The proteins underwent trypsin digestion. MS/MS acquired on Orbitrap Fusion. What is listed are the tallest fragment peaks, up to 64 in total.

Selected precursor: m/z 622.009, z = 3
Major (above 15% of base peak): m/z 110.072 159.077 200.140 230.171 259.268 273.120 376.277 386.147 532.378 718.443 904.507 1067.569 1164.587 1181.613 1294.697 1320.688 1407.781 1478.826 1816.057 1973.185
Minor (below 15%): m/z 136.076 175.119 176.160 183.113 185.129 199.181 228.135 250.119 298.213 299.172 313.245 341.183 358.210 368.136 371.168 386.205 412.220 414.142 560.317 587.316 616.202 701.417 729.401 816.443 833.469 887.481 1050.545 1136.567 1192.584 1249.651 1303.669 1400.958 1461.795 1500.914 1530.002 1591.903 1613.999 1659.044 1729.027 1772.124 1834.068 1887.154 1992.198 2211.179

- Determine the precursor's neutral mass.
  The expression (m/z − 1.00728) × 3 evaluates to 1863.005 Da.

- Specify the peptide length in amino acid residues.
  The peptide is 15 residues long.

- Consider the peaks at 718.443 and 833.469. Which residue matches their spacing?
  Spacing 115.026 -> aspartate (D), residue mass 115.027.

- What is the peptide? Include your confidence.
  SANIALINYADGEK[TMT6plex]R
Assignment confidence: 99%

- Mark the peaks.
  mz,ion
136.076,imm. Y
159.077,b2
175.119,y1
185.129,internal IA
200.140,internal NI-28
228.135,internal NI
230.171,cleaved tag
273.120,b3
298.213,internal IAL
299.172,internal ANI
358.210,a4
386.205,b4
532.378,y2
701.417,y4-17
718.443,y4
816.443,y5-17
833.469,y5
887.481,y6-17
904.507,y6
1050.545,y7-17
1067.569,y7
1164.587,y8-17
1181.613,y8
1294.697,y9
1407.781,y10
1461.795,y11-17
1478.826,y11
1591.903,y12